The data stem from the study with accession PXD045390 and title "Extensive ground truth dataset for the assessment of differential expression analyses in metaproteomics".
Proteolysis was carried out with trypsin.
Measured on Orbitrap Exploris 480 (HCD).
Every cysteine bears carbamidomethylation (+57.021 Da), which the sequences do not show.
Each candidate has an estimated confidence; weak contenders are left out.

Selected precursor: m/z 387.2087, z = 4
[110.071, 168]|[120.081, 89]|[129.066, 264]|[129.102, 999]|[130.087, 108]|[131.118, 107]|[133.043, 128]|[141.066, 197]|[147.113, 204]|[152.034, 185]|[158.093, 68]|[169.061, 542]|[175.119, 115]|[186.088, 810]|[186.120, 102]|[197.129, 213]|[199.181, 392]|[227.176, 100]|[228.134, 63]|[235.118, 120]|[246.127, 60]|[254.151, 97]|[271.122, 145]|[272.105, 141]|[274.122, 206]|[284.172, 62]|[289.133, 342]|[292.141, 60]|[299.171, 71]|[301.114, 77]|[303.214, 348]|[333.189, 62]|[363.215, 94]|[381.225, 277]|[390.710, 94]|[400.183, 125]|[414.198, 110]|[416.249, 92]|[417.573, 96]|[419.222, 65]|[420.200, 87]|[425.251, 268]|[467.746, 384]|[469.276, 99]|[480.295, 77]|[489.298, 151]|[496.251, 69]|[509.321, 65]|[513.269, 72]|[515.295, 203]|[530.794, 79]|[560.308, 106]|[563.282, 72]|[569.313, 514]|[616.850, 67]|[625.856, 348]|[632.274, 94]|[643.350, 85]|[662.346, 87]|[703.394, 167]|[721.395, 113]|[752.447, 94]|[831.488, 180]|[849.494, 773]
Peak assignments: 175.119 (y1+), 303.214 (y2+), 515.295 (y4+), 643.350 (y5+), 390.710 (y6++), 419.222 (y7++), 467.746 (y8++), 228.134 (b2+), 414.198 (b4+), 513.269 (b5+), 158.093 (y1-NH3+), 110.071 (immonium H)
Candidate peptides:
#1 INGEVVPGHQPDKR - fairly high
Molecular formula: C66H108N22O21
Mass error: -0.2 ppm
Explained intensity: 15%
Cleavages seen: 10 of 13
Neutral mass: 1544.806 Da
Further peaks fit a co-eluting peptide: GQILCKPGSVKPHK (4+, m/z 387.97): 147.113 (y1+), 186.088 (b2+), 284.172 (y2+), 299.171 (b3+), 381.225 (y3+), 509.321 (y4+), 849.494 (y8+)